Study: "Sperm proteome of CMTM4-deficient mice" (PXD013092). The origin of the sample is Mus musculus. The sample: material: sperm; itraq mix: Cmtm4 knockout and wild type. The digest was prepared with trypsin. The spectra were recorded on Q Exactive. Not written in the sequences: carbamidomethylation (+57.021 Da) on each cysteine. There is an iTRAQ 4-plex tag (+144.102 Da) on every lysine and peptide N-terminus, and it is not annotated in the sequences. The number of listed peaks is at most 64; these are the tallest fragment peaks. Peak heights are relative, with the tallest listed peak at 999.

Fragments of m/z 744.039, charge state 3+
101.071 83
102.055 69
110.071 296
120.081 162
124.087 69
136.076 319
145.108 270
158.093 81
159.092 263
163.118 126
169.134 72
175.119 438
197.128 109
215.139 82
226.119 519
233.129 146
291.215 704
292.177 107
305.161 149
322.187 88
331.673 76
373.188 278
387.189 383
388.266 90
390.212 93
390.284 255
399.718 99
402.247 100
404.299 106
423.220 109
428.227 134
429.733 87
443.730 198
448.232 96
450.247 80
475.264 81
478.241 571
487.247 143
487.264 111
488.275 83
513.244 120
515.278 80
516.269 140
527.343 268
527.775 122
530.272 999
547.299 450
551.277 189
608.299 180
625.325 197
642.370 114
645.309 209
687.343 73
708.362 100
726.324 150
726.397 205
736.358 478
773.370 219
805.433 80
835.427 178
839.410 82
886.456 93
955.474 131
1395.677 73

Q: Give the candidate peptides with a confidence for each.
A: FMQGQVPYGSWYDHVK
Estimated probability: 0.99

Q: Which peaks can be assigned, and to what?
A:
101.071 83 imm. Q
102.055 69 ?
110.071 296 imm. H
120.081 162 imm. F
124.087 69 ?
136.076 319 imm. Y
145.108 270 tag ion
158.093 81 ?
159.092 263 imm. W
163.118 126 ?
169.134 72 ?
175.119 438 ?
197.128 109 ?
215.139 82 ?
226.119 519 ?
233.129 146 ?
291.215 704 y1
292.177 107 b1
305.161 149 ?
322.187 88 ?
331.673 76 ?
373.188 278 ?
387.189 383 ?
388.266 90 ?
390.212 93 ?
390.284 255 y2
399.718 99 ?
402.247 100 ?
404.299 106 ?
423.220 109 b2
428.227 134 ?
429.733 87 ?
443.730 198 ?
448.232 96 ?
450.247 80 ?
475.264 81 ?
478.241 571 ?
487.247 143 ?
487.264 111 ?
488.275 83 ?
513.244 120 ?
515.278 80 ?
516.269 140 ?
527.343 268 y3
527.775 122 ?
530.272 999 ?
547.299 450 ?
551.277 189 b3
608.299 180 b4
625.325 197 ?
642.370 114 y4
645.309 209 ?
687.343 73 ?
708.362 100 a5
726.324 150 ?
726.397 205 ?
736.358 478 b5
773.370 219 ?
805.433 80 y5
835.427 178 b6
839.410 82 ?
886.456 93 ?
955.474 131 ?
1395.677 73 y10

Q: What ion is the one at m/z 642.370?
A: m/z 642.370 is labelled y4, which refers to the last 4 residues (DHVK), charge 1+.

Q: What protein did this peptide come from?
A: Sulfotransferase 1E1 (Sult1e1, P49891), residues 162 to 177.

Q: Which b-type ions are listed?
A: b1, b2, b3, b4, b5 and b6.

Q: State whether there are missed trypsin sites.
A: Missed cleavages: none.